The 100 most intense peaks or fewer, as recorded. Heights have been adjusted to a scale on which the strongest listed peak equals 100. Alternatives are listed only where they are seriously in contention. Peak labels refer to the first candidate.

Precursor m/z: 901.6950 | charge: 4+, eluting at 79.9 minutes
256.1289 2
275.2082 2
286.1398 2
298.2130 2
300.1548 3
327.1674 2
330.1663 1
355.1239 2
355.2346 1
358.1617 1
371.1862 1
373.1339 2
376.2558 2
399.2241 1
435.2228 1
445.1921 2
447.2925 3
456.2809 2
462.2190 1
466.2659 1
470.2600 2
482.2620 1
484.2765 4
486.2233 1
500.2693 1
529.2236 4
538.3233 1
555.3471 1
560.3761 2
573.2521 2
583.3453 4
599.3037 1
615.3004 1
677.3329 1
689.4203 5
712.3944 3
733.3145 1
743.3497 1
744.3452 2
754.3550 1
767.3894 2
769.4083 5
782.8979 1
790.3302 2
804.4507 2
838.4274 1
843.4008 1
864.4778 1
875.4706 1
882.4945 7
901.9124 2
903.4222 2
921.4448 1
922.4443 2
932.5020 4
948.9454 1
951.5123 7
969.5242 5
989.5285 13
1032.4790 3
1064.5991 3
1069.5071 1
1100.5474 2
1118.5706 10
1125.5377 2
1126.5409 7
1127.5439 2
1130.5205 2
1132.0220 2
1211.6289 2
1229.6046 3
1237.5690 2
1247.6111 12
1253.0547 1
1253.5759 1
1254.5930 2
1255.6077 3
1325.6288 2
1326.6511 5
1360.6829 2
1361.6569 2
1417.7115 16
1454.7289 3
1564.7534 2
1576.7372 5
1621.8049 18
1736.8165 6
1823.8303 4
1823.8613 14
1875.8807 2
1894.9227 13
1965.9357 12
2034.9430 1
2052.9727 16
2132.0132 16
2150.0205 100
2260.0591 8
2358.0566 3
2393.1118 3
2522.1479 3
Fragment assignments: [(2150.0205, "y22"), (1621.8049, "y16"), (2132.0132, "y22-H2O"), (1417.7115, "y14"), (2052.9727, "y21"), (1823.8613, "y18"), (1894.9227, "y19"), (989.5285, "y10"), (1965.9357, "y20"), (1247.6111, "y12"), (1118.5706, "y11"), (2260.0591, "y23-H2O"), (882.4945, "b9"), (951.5123, "b10-H2O"), (1736.8165, "y17"), (769.4083, "b8"), (689.4203, "y6"), (969.5242, "b10"), (932.5020, "y9"), (484.2765, "b5"), (529.2236, "int(PSAASN(deam))"), (583.3453, "b6"), (2393.1118, "y24"), (2522.1479, "y25"), (1454.7289, "b14"), (447.2925, "y4"), (1229.6046, "y12-H2O"), (1064.5991, "b11-H2O"), (712.3944, "b7"), (300.1548, "int(LGE)"), (376.2558, "y3"), (804.4507, "y7"), (445.1921, "int(SLED)"), (903.4222, "y18-H2O++"), (560.3761, "y5"), (275.2082, "y2"), (456.2809, "a5"), (298.2130, "b3"), (355.1239, "int(EDQ-H2O)"), (1360.6829, "y13"), (256.1289, "int(PSA)"), (1100.5474, "y11-H2O"), (286.1398, "int(GEV)"), (373.1339, "int(EDQ)"), (327.1674, "int(PSAA)"), (615.3004, "y12-H2O++"), (1253.0547, "y25-NH3++"), (486.2233, "int(LEDQ)"), (466.2659, "b5-H2O"), (2034.9430, "y21-H2O"), (864.4778, "b9-H2O"), (555.3471, "a6"), (330.1663, "int(SLE)"), (358.1617, "int(EVE)"), (399.2241, "int(LGEV)"), (782.8979, "y15++"), (355.2346, "b4")]
Potential peptides:
* ALLGEVEGLSLEDQPSAASN(deam)GFGLEEGGADELATKK	very strong, 98%
Modified residues: deamidation on N20 | Share of listed intensity explained: 81% | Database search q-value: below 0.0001 | Protein match: Coatomer subunit alpha (SMACR_03535, A0A8S8ZZB5) | Protein positions: 833-868 | Neutral mass: 3602.751 Da

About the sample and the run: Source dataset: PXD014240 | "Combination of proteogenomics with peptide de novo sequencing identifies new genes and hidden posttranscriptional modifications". Source species: Sordaria macrospora. Sample details: strain: R19027 (wild type); genotype: wild type; genome: PRJNA391581; material: mycelium; time: 7 days; medium: BMM liquid medium; method: trypsin digestion, pH 8. Digestion: trypsin.